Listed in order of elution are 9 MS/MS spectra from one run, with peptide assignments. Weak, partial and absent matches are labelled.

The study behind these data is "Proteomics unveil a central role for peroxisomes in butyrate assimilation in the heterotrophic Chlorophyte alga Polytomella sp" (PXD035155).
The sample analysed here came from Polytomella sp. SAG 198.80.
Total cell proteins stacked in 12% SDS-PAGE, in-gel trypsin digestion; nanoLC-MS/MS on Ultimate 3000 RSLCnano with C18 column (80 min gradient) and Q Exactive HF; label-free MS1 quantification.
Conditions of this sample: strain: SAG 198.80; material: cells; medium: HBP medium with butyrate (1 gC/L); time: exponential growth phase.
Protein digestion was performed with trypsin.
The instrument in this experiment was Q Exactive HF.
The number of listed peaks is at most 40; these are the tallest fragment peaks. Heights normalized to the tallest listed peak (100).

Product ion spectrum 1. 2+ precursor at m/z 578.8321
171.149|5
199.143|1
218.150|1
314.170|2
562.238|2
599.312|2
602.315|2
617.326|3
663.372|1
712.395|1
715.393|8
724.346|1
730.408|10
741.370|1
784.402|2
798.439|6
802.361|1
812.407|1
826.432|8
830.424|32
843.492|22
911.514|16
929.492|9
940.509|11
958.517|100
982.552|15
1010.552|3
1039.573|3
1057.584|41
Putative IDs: not identified

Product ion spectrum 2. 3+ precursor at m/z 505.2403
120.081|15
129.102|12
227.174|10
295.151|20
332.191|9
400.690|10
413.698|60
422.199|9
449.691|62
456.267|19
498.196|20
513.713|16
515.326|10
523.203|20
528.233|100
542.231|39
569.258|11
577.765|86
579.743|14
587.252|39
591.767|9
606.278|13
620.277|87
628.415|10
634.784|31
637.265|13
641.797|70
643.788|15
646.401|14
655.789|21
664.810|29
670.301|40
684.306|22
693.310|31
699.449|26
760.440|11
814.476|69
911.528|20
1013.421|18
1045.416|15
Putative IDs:
1) GGLIFWADNAVGAGK and a calcium ion in place of two protons (+37.947 Da), position not fixed by the fragments (confidence 0.40)
2) something unlisted (confidence 0.60)
Annotated peaks: [(332.19, "y4"), (513.71, "y10++"), (587.25, "y11++"), (643.79, "y12++"), (129.10, "y1-H2O"), (634.78, "y12-H2O++"), (120.08, "imm(F)")]

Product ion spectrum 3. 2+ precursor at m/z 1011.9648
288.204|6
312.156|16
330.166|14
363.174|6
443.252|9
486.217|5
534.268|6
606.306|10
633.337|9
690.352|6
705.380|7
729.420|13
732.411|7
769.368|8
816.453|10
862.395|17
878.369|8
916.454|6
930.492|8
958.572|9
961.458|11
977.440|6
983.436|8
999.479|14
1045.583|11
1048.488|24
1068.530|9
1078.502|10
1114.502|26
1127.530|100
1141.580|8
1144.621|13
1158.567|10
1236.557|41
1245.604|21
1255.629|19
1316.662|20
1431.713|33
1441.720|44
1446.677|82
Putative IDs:
1) EQM[+15.9949]DADGDGELLVVMDLR as its M+1 isotope (confidence 0.90)
Annotated peaks: [(288.20, "y2"), (534.27, "y4"), (633.34, "y5"), (732.41, "y6"), (958.57, "y8"), (1144.62, "y10"), (1316.66, "y12"), (1431.71, "y13")]

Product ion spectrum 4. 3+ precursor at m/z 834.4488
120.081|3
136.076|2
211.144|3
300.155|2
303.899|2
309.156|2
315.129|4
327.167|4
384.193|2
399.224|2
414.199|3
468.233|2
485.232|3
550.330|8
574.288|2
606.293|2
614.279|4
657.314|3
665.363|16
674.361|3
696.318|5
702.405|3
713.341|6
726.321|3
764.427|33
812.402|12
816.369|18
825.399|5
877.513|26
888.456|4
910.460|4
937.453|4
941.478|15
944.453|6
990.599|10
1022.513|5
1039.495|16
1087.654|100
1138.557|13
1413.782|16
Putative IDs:
1) ADLNAAAATAASGLGSGGLIGELAGKGGK as its M+3 isotope (confidence 0.60)
2) something unlisted (confidence 0.40)
Annotated peaks: [(550.33, "y12++"), (1413.78, "y16"), (300.16, "b3"), (414.20, "b4"), (485.23, "b5"), (941.48, "b11")]

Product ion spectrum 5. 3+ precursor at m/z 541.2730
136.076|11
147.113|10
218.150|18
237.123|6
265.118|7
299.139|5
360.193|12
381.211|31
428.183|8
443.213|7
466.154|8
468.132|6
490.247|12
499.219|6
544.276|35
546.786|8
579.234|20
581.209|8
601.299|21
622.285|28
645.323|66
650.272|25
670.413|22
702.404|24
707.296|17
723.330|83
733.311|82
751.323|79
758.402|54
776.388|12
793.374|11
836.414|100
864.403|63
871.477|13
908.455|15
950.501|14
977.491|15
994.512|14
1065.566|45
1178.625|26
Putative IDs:
1) AGADELATLLTYYAK, carrying a sodium ion in place of a proton (+21.982 Da) at an undetermined site (confidence 0.90)
Annotated peaks: [(147.11, "y1"), (218.15, "y2"), (381.21, "y3"), (544.28, "y4"), (645.32, "y5"), (758.40, "y6"), (466.15, "b5"), (579.23, "b6"), (650.27, "b7"), (751.32, "b8"), (864.40, "b9"), (977.49, "b10"), (733.31, "b8-H2O"), (723.33, "a8"), (836.41, "a9"), (237.12, "internal TY-CO"), (265.12, "internal TY"), (428.18, "internal TYY"), (499.22, "internal TYYA"), (136.08, "imm(Y)")]

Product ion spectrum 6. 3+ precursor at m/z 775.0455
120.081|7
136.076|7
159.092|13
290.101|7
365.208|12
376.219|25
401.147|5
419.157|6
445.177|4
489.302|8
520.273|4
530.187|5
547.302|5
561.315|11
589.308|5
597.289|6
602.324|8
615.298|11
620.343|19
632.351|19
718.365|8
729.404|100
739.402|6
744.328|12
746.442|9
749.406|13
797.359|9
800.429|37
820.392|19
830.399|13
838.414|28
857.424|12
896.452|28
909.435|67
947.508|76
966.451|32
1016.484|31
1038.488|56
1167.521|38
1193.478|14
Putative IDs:
1) LLTDVEGLEWEEAW[+31.9898]MITQK (confidence 0.40)
2) something unlisted (confidence 0.60)
Annotated peaks: [(376.22, "y3"), (489.30, "y4"), (620.34, "y5"), (838.41, "y6"), (1038.49, "y8"), (1167.52, "y9"), (602.32, "y5-H2O"), (820.39, "y6-H2O"), (401.15, "internal EAW[+31.9898]-H2O"), (419.16, "internal EAW[+31.9898]"), (159.09, "imm(W)")]

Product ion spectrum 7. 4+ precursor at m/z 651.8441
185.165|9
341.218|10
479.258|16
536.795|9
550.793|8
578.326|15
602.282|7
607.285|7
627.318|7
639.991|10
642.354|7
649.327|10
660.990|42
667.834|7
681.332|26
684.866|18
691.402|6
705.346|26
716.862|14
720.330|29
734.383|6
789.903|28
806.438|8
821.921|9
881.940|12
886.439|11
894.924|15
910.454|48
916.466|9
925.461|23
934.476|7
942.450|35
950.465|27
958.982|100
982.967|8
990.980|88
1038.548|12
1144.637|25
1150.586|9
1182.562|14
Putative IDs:
1) LVQIGIPGGGAVM[+15.9949]NVPLQDLVFGQK and a calcium ion in place of two protons (+37.947 Da), position not fixed by the fragments (confidence 0.35)
2) something unlisted (confidence 0.65)
Annotated peaks: [(479.26, "y4"), (578.33, "y5"), (691.40, "y6"), (1182.56, "y10"), (942.45, "y18++"), (990.98, "y19++"), (341.22, "b3"), (910.45, "y18-CH4SO++"), (185.17, "a2")]

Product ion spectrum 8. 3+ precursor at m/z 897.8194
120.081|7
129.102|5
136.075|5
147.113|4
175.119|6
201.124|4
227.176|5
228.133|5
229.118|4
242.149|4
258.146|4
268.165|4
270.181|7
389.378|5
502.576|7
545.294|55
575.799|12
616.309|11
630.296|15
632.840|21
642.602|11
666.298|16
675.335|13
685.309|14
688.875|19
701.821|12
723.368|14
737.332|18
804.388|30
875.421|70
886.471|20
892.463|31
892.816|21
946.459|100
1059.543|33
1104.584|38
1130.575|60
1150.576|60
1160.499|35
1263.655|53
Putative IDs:
1) GGVVDGSHQSLLILLAALAAEEANSVR as its M+1 isotope (confidence 0.90)
Annotated peaks: [(175.12, "y1"), (675.34, "y6"), (804.39, "y7"), (875.42, "y8"), (946.46, "y9"), (1059.54, "y10"), (1130.58, "y11"), (1150.58, "b12"), (575.80, "b12++"), (1263.66, "b13"), (688.88, "b14++"), (201.12, "internal SL"), (227.18, "internal LL")]

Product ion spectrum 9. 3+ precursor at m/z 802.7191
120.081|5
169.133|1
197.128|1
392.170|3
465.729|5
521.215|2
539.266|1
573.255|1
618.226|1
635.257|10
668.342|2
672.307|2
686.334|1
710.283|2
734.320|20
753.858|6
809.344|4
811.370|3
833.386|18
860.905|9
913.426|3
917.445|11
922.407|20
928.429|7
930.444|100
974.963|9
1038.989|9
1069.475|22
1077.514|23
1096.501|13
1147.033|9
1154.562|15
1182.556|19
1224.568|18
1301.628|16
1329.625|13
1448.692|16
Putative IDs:
1) LTDQDIVDFIFFPVVNEGC[+57.0215]R with a sodium ion in place of a proton (+21.982 Da); the site is not settled (confidence 0.90)
Annotated peaks: [(392.17, "y3"), (521.22, "y4"), (635.26, "y5"), (734.32, "y6"), (833.39, "y7"), (930.44, "y8"), (465.73, "y8++"), (1077.51, "y9"), (539.27, "y9++"), (1224.57, "y10"), (811.37, "y13++"), (860.91, "y14++"), (917.45, "y15++"), (974.96, "y16++"), (1038.99, "y17++"), (1096.50, "y18++"), (1147.03, "y19++"), (573.26, "b5"), (686.33, "b6"), (922.41, "b8"), (1069.48, "b9"), (1182.56, "b10"), (1329.63, "b11"), (618.23, "y5-NH3"), (913.43, "y8-NH3"), (197.13, "b2-H2O"), (1154.56, "a10"), (1301.63, "a11"), (120.08, "imm(F)")]